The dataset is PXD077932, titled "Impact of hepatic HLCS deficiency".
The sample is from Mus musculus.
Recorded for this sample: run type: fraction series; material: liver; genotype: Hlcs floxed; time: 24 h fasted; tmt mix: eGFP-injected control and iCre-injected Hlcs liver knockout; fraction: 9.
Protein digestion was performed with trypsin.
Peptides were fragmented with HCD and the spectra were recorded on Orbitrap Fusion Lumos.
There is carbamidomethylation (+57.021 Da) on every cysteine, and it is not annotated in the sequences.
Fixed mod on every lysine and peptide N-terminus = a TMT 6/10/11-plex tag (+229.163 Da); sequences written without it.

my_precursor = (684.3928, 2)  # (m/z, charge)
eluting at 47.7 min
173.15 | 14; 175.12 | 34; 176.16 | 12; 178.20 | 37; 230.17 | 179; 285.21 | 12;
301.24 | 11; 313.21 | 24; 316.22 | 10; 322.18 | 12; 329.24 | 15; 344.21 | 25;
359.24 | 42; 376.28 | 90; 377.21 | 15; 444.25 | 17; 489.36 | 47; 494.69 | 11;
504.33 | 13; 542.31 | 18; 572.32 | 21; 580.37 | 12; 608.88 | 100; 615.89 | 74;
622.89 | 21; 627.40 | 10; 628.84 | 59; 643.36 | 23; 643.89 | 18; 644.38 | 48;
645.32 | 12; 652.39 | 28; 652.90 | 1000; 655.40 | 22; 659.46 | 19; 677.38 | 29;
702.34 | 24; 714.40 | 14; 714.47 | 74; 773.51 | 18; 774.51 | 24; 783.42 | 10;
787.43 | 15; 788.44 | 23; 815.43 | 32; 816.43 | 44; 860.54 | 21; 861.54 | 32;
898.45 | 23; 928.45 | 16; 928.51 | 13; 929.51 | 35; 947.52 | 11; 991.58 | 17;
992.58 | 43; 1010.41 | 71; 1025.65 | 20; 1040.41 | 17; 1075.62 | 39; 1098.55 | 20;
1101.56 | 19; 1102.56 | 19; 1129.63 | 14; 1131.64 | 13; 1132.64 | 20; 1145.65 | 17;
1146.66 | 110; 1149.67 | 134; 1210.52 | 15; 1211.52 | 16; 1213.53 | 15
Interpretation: M[Oxidation]MSNGILK
Certainty: 90%
Modified residues: oxidation on M1
Formula: C53[13C]8H108N12[15N]2O16S2
Theoretical neutral mass: 1366.7718 Da
Mass error: -0.6 ppm
Bonds covered: 6 of 7
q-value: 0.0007
Precursor neutral mass: 1366.771 Da
Stretches of unproven order: G5-I6
Ion assignments: y1 (376.28); y2 (489.36); y4 (659.46); y5 (773.51); y6 (860.54); y7 (991.58); b1 (377.21); b2-CH4SO (444.25); b4-CH4SO (645.32); b5-CH4SO (702.34); b6-CH4SO (815.43); b7-CH4SO (928.51); prec-CH4SO^2 (652.39); tag ion (230.17)